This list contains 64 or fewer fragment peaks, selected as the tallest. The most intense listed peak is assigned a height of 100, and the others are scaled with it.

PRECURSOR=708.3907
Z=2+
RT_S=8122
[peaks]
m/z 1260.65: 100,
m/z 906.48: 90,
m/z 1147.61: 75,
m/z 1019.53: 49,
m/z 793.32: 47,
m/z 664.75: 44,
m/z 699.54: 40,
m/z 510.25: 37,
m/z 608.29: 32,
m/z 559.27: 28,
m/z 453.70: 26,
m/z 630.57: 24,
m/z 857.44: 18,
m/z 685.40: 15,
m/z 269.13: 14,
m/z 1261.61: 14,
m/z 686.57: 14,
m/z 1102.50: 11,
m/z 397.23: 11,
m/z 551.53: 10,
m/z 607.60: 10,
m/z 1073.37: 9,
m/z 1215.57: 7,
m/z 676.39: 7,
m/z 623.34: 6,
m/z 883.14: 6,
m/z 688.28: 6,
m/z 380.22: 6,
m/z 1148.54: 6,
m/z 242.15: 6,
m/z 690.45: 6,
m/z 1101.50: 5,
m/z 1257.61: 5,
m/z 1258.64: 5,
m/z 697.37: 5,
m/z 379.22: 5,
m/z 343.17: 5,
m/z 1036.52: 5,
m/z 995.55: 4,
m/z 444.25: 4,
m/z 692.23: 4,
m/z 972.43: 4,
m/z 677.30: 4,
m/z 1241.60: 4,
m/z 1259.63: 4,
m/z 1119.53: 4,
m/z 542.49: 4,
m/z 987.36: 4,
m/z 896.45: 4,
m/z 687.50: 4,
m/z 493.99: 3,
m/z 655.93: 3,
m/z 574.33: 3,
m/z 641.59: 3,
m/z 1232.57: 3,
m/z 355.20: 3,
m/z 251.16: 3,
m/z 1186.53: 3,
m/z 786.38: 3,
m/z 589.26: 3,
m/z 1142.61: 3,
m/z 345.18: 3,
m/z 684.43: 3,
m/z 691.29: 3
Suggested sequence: [TMT6plex]-DVDAYLLQLH
Match confidence: 0.99
Modified residues: a TMT 6/10/11-plex tag on the N-terminus
Explained intensity: 63%
Backbone bonds with an ion: 9 of 9
From protein: KATNB1-like protein 1 (KATNBL1, Q9H079)
Position in protein: 295-304
Protein's organism: Homo sapiens
Observed mass: 1414.767 Da
Order not fixed by the main ion series: none
Labelled peaks: {"251.16": "y2-H2O", "269.13": "y2", "345.18": "b1", "379.22": "y3-H2O", "380.22": "y3-NH3", "397.23": "y3", "444.25": "b2", "510.25": "y4", "559.27": "b3", "623.34": "y5", "699.54": "p-H2O++", "786.38": "y6", "793.32": "b5", "857.44": "y7", "906.48": "b6", "972.43": "y8", "1019.53": "b7", "1147.61": "b8", "1148.54": "b8 13C", "1260.65": "b9", "1261.61": "b9 13C"}

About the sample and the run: In terms of species, the sample is from Homo sapiens. Experimental condition: run type: fraction series; strain: Jurkat; material: cells; health: T-cell acute lymphoblastic leukemia cell line; time: 4 hours; tmt channels: vehicle (DMSO) x3, ALV1 1 µM, ALV2 1 µM; fraction: 6. The digesting enzyme was trypsin. Instrument: Orbitrap Fusion Lumos (fragmentation by CID). The fragment scans are low resolution (about ±0.5 m/z).